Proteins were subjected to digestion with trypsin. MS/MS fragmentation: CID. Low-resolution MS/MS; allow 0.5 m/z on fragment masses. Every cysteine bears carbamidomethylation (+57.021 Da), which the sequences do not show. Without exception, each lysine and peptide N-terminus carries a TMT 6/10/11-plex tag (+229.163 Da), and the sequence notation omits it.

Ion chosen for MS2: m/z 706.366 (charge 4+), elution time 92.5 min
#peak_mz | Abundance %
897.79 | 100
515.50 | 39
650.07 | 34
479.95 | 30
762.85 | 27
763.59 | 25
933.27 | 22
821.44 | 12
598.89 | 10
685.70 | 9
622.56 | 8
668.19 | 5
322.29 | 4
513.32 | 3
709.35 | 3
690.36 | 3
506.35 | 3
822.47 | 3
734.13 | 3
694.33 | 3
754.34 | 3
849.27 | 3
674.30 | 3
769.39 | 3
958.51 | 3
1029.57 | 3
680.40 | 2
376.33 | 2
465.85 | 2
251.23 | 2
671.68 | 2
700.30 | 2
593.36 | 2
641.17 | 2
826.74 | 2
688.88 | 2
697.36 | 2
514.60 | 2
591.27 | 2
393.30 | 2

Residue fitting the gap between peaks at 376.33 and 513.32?
The residue matching the gap of 136.99 is histidine (H), residue mass 137.06.

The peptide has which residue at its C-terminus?
K, that is, lysine.

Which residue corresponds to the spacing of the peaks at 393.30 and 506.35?
The gap is 113.05, which matches leucine or isoleucine (L/I), residue mass 113.08.

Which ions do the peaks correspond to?
376.33 y1 | 513.32 y2 | 769.39 y5 | 762.85 y11^2 | 897.79 y14^2 | 598.89 y14^3 | 933.27 y15^2 | 393.30 b1 | 506.35 b2 | 593.36 b3 | 821.44 b5 | 958.51 b6 | 479.95 b6^2 | 1029.57 b7 | 515.50 b7^2 | 650.07 b10^2 | 734.13 b12^2 | 694.33 y4-H2O | 690.36 b4-H2O | 680.40 a4 | 822.47 b5+i

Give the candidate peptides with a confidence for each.
* YLSDLHAPGDPAWQCIGAQHK (prob. 99%)

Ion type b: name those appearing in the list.
b1, b2, b3, b5, b6, b7, b10 and b12.

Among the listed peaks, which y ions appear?
y1, y2, y5, y11, y14 and y15.

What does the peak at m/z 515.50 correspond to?
The annotation at m/z 515.50 is b7^2, which stands for the first 7 residues (YLSDLHA), charge 2+.

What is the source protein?
Exocyst complex component 2 (Exoc2, Q9D4H1), residues 359 to 379.